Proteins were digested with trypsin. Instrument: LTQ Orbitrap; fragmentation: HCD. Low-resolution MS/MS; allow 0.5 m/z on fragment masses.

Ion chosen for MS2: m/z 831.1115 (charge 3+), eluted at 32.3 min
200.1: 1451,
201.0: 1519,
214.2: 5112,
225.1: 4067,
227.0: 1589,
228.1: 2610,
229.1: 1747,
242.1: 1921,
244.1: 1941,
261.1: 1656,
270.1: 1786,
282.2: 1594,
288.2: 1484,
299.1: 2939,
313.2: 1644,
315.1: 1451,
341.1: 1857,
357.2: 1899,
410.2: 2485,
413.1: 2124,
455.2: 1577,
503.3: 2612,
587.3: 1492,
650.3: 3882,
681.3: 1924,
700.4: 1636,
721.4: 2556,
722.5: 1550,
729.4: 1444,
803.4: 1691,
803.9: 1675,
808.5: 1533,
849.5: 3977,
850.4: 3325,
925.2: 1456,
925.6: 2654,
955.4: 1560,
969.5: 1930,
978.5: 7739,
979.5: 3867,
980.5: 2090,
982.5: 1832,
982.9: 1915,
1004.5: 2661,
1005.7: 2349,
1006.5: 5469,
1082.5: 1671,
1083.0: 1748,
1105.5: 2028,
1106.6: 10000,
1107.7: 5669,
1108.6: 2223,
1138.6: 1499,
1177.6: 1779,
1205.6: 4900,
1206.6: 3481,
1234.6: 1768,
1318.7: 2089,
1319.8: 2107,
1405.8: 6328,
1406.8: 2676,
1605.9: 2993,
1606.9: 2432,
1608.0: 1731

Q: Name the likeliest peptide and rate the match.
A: QLGQSEGSVSLSLVKEQAFGGLTR (99%)

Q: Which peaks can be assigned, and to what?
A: y5+ 503.3, y6+ 650.3, y7+ 721.4, y8+ 849.5, y9+ 978.5, y10+ 1106.6, y11+ 1205.6, y12+ 1318.7, y13+ 1405.8, y15+ 1605.9, y15++ 803.4, y18++ 925.2, b2+ 242.1, b3+ 299.1, b7+ 700.4, b12++ 587.3, b2-NH3+ 225.1, b3-NH3+ 282.2, b4-NH3+ 410.2, b10-H2O+ 955.4, a2+ 214.2, y7+ 13C 722.5, y9+ 13C 979.5, y10+ 13C 1107.7, y11+ 13C 1206.6, y12+ 13C 1319.8, y13+ 13C 1406.8, y15+ 13C 1606.9

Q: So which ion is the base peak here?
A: m/z 1106.6 = y10+; the last 10 residues (KEQAFGGLTR), charge 1+.

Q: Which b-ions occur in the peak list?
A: b2, b3, b7 and b12.

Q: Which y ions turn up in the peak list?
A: y5, y6, y7, y8, y9, y10, y11, y12, y13, y15 and y18.

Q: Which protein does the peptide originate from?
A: RNA exonuclease 4 (REXO4, Q9GZR2), residues 219 to 242.